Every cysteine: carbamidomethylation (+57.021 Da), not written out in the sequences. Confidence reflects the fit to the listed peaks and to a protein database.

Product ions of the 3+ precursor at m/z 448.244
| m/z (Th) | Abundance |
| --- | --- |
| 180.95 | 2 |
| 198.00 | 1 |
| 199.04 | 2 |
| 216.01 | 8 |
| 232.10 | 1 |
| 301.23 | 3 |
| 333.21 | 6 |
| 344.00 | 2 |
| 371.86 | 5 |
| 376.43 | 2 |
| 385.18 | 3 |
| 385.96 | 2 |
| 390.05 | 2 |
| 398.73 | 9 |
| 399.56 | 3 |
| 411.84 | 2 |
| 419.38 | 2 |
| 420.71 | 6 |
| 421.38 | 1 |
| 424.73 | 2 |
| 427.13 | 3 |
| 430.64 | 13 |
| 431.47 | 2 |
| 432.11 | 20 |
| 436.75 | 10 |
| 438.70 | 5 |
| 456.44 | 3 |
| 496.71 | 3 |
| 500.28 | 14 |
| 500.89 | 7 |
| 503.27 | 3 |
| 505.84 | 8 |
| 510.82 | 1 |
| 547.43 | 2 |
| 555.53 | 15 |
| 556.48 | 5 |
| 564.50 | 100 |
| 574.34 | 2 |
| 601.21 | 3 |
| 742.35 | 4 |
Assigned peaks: 333.21 -> y3+ +TGR, 432.11 -> y4+ +V, 503.27 -> y5+ +A, 742.35 -> y8+ +PAA, 371.86 -> y8++, 500.28 -> y10++ +TR, 564.50 -> y11++ +Q, 216.01 -> b2+ +SQ, 601.21 -> b5+ +QTR, 301.23 -> b5++, 385.18 -> b7++ +PA, 420.71 -> b8++ +A, 505.84 -> b10++ +AV, 427.13 -> b4-H2O+, 496.71 -> b10-H2O++
Proposed sequence: SQQTRPAAAVTGR (high, 99%)
Modifications: none
Bonds covered: 7 of 12
From protein: Centrosomal protein CCDC61 (Ccdc61, Q3UJV1)
Position in protein: 383-395
Observed mass: 1341.710 Da
Termini: one end was not made by the enzyme
Stretches of unproven order: S1-Q2, T4-R5, P6-A7, T11-R13

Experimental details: Sample organism: Mus musculus. Experimental condition: run type: fraction series; material: testis; extract: phosphopeptides, SCX-IMAC enrichment; fraction: 4. The peptides result from digestion with trypsin. Which instrument and fragmentation? LTQ Orbitrap and CID. Fragment tolerance: 0.5 m/z.